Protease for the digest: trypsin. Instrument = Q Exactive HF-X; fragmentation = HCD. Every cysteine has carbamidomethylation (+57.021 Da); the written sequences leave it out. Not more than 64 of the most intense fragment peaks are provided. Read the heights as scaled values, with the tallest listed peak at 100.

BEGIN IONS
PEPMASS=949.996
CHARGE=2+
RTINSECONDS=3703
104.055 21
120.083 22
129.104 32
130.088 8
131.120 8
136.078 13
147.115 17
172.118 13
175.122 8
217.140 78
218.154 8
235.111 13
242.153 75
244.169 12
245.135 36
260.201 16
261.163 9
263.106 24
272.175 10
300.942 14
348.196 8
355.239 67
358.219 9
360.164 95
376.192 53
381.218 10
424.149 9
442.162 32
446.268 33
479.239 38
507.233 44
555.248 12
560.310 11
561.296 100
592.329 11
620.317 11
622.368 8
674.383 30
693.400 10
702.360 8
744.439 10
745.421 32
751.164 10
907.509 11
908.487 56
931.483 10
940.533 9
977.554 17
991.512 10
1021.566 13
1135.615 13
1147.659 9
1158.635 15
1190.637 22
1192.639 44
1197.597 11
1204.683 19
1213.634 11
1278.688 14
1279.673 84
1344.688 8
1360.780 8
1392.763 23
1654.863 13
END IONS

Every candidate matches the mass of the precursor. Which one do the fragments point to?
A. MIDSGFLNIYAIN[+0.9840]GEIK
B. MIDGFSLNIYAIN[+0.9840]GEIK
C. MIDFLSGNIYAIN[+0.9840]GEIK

MIDFLSGNIYAIN[+0.9840]GEIK, labeled C.

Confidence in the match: very strong, 99%
Identified fragments: 147.115 = y1 | 260.201 = y2 | 446.268 = y4 | 561.296 = y5 | 674.383 = y6 | 745.421 = y7 | 908.487 = y8 | 1021.566 = y9 | 1135.615 = y10 | 1192.639 = y11 | 1279.673 = y12 | 1392.763 = y13 | 1654.863 = y15 | 245.135 = b2 | 360.164 = b3 | 507.233 = b4 | 620.317 = b5 | 991.512 = b9 | 129.104 = y1-H2O | 130.088 = y1-NH3 | 217.140 = a2 | 479.239 = a4 | 592.329 = a5 | 235.111 = internal-YA | 261.163 = internal-FL | 263.106 = internal-DF | 348.196 = internal-FLS | 376.192 = internal-IDF | 104.055 = imm M | 120.083 = imm F | 136.078 = imm Y